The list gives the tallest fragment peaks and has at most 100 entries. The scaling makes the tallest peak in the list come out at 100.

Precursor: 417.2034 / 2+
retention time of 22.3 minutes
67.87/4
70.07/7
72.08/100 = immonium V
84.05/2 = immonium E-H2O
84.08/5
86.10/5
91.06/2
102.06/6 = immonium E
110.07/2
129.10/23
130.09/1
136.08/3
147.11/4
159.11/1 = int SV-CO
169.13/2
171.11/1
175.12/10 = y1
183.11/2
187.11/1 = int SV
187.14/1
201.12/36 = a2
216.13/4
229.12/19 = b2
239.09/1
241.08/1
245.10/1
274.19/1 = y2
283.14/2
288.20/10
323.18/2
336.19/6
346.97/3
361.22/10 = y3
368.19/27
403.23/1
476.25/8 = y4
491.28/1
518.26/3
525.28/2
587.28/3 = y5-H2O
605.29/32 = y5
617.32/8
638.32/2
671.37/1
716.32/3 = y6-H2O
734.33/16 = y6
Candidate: VEEN[Deamidated]SVR
ID confidence: confident, 99%
Alternatives: none close
Modified residues: deamidation on N4; Molecular formula: C33H56N10O15; Calculated mass: 832.3927 Da; Precursor error: -0.5 ppm; Share of listed intensity explained: 64%; Bonds covered: 6 of 6; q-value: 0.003; Species: Homo sapiens; Precursor neutral mass: 832.392 Da

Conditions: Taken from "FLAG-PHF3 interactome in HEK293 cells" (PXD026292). The sample was sourced from Homo sapiens. Conditions of this sample: strain: HEK293T; material: cells (anti-FLAG immunoprecipitate); time: 48 h after transfection. Enzymatic digestion was performed using trypsin. How were the spectra acquired? On Q Exactive, using HCD.